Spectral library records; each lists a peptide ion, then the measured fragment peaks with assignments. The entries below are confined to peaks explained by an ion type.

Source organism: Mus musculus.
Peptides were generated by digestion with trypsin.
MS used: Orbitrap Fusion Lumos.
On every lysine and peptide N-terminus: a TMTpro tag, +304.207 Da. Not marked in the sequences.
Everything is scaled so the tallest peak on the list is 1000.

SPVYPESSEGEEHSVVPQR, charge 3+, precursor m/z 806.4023
110.071 : 200 = H immonium; 136.076 : 454 = Y immonium; 169.133 : 71 = int PV-CO; 175.119 : 183 = y1; 197.128 : 82 = int PV; 199.108 : 109 = int PE-CO; 225.098 : 40 = int HS; 227.103 : 216 = int PE; 267.109 : 39 = int EH; 296.124 : 77 = int PES-H2O;
305.214 : 91 = intact tag; 314.135 : 132 = int PES; 360.192 : 38 = int PVY; 364.252 : 63 = a1; 383.204 : 166 = y3-NH3; 390.166 : 33 = int YPE; 392.246 : 682 = b1; 400.230 : 751 = y3; 423.235 : 35 = int HSVV; 499.299 : 240 = y4;
560.373 : 267 = a3; 588.368 : 1000 = b3; 598.367 : 162 = y5; 685.399 : 447 = y6; 723.436 : 224 = a4; 751.431 : 949 = b4; 804.448 : 59 = y7-H2O; 822.458 : 383 = y7; 848.483 : 34 = b5; 951.498 : 136 = y8;
977.527 : 77 = b6; 1080.543 : 49 = y9; 1137.564 : 261 = y10; 1266.607 : 102 = y11; 1353.639 : 107 = y12; 1440.671 : 133 = y13; 1569.716 : 54 = y14; 1595.742 : 38 = b12; 1648.751 : 45 = y15-H2O; 1666.765 : 244 = y15;
1801.818 : 40 = b14-H2O
Confidence: very high, 99%

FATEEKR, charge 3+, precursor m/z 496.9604
112.087 : 58 = R-NH3 immonium; 120.081 : 79 = F immonium; 158.092 : 131 = y1-NH3; 175.119 : 819 = y1; 424.287 : 149 = a1; 452.282 : 474 = b1; 523.319 : 535 = b2; 590.393 : 152 = y2-NH3; 606.356 : 161 = b3-H2O; 607.420 : 1000 = y2;
624.366 : 286 = b3; 719.436 : 125 = y3-NH3; 725.413 : 93 = a4; 735.398 : 57 = b4-H2O; 736.463 : 338 = y3; 753.408 : 374 = b4; 848.479 : 62 = y4-NH3; 854.453 : 79 = a5; 882.453 : 489 = b5; 949.522 : 53 = y5-NH3;
966.551 : 158 = y5; 1020.555 : 76 = y6-NH3; 1037.588 : 323 = y6
Confidence: very high, 99%

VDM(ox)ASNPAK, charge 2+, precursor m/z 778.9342
305.215 : 180 = intact tag; 376.288 : 288 = a1; 404.283 : 360 = b1; 451.321 : 429 = y1; 491.315 : 145 = a2; 519.310 : 448 = b2; 522.357 : 91 = y2; 602.350 : 47 = b3-CH4SO; 619.411 : 1000 = y3; 666.351 : 48 = b3;
673.384 : 97 = b4-CH4SO; 716.424 : 36 = y4-NH3; 733.455 : 195 = y4; 737.385 : 55 = b4; 760.418 : 113 = b5-CH4SO; 820.487 : 144 = y5; 824.416 : 67 = b5; 874.460 : 412 = b6-CH4SO; 891.520 : 78 = y6; 920.442 : 66 = b6-H2O;
938.457 : 195 = b6; 971.518 : 43 = b7-CH4SO; 974.562 : 148 = y7-CH4SO; 1038.556 : 47 = y7; 1042.547 : 75 = b8-CH4SO; 1089.587 : 76 = y8-CH4SO
Confidence: very high, 99%

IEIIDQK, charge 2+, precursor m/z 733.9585
305.214 : 756 = intact tag; 390.304 : 401 = a1; 418.299 : 703 = b1; 451.320 : 1000 = y1; 519.346 : 79 = a2; 547.341 : 989 = b2; 561.370 : 68 = y2-H2O; 562.352 : 207 = y2-NH3; 579.379 : 777 = y2; 632.428 : 121 = a3;
660.425 : 721 = b3; 694.406 : 547 = y3; 773.510 : 400 = b4; 807.489 : 418 = y4; 888.536 : 780 = b5; 920.571 : 224 = y5; 988.598 : 58 = a6; 1016.596 : 169 = b6; 1049.618 : 283 = y6
Confidence: very high, 99%